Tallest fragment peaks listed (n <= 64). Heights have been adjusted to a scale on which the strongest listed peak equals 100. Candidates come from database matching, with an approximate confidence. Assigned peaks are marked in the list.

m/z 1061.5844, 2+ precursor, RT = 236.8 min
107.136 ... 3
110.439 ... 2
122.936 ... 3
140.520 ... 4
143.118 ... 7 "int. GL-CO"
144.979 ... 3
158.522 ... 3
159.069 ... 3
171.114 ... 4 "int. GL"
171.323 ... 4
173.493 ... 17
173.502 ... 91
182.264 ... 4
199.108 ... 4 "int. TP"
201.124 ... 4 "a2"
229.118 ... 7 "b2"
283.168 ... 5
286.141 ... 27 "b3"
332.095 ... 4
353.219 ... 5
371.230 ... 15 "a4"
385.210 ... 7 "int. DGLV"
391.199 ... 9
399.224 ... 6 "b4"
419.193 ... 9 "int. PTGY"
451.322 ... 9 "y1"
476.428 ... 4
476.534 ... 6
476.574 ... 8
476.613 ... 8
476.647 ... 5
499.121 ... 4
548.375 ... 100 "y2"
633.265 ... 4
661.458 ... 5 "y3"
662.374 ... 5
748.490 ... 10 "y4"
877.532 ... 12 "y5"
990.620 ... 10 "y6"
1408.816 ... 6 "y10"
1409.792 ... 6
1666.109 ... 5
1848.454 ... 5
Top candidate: LDGLVDTPTGYIESLPK[TMTpro]
Certainty: 0.99
Precursor error: +0.6 ppm; Share of listed intensity explained: 52%; Taxon: Mus musculus

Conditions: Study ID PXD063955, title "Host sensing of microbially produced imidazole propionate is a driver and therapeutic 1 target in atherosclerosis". The analysed material came from Mus musculus. Digest: trypsin. Peptides were fragmented with HCD and the spectra were recorded on Orbitrap Fusion.